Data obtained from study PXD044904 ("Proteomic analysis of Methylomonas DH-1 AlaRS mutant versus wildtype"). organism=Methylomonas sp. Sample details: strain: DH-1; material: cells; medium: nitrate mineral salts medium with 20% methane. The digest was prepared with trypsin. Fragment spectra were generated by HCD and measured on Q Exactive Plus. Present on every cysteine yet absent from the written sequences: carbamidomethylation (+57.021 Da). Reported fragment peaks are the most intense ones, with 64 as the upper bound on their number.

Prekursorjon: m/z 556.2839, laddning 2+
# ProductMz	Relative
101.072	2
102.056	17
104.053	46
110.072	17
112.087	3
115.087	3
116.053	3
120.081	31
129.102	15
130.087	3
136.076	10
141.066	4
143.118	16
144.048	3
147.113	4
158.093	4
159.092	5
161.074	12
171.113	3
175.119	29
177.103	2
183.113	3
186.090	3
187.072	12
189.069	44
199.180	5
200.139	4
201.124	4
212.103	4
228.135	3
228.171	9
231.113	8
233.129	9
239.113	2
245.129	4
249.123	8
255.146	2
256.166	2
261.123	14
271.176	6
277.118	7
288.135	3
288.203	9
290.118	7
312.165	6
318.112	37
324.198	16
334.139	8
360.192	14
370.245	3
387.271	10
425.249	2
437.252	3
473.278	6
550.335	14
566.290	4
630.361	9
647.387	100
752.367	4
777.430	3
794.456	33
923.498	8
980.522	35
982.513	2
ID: MGEFPYVLR, 99%
Explained intensity: 78%
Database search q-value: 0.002
Protein match: Polyribonucleotide nucleotidyltransferase (pnp, A0A291IL37)
Location: 415-423
Peaks accounted for: 175.12: y1+, 288.20: y2+, 387.27: y3+, 550.34: y4+, 647.39: y5+, 324.20: y5++, 794.46: y6+, 923.50: y7+, 980.52: y8+, 189.07: b2+, 318.11: b3+, 158.09: y1-NH3+, 271.18: y2-NH3+, 370.25: y3-NH3+, 630.36: y5-NH3+, 777.43: y6-NH3+, 161.07: a2+, 290.12: a3+, 187.07: int(GE), 233.13: int(PY-CO), 245.13: int(FP), 249.12: int(EF-CO), 261.12: int(PY), 277.12: int(EF), 334.14: int(GEF), 360.19: int(PYV), 473.28: int(PYVL), 102.06: immonium E, 104.05: immonium M, 112.09: immonium R-NH3, 120.08: immonium F, 136.08: immonium Y